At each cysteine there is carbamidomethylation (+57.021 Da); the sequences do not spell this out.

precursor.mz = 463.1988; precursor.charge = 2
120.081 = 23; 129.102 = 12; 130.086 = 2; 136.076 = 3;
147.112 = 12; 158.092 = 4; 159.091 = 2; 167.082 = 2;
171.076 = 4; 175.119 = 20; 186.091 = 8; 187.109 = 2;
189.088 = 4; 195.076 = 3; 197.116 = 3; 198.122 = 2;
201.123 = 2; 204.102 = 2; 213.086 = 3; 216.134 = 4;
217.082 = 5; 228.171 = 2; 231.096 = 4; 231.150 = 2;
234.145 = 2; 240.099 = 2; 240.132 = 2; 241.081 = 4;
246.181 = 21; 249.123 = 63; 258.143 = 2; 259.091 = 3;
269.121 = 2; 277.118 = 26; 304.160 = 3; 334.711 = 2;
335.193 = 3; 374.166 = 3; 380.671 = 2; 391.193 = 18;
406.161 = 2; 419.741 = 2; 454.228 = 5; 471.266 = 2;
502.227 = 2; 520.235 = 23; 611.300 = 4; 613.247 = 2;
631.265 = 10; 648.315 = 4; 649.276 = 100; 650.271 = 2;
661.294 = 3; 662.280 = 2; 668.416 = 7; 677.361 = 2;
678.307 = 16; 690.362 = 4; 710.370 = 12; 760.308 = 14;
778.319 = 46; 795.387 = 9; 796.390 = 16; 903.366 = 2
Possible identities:
1. FEEESER (confidence 0.99)
Mods: none; Precursor mass error: +0.6 ppm; Explained intensity: 65%; Bond coverage: 6 of 6; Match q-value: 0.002
What each peak is:
175.119: y1
304.160: y2
391.193: y3
520.235: y4
649.276: y5
778.319: y6
277.118: b2
406.161: b3
158.092: y1-NH3
374.166: y3-NH3
502.227: y4-H2O
631.265: y5-H2O
760.308: y6-H2O
249.123: a2
189.088: internal ES-CO
217.082: internal ES
231.096: internal EE-CO
241.081: internal EE-H2O
259.091: internal EE
120.081: F immonium

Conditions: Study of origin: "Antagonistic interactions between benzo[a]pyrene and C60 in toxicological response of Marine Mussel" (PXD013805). Sample species: Mytilus galloprovincialis. The sample: material: digestive gland. The enzyme used for digestion was trypsin. Measurements were performed with LTQ Orbitrap Velos as the instrument.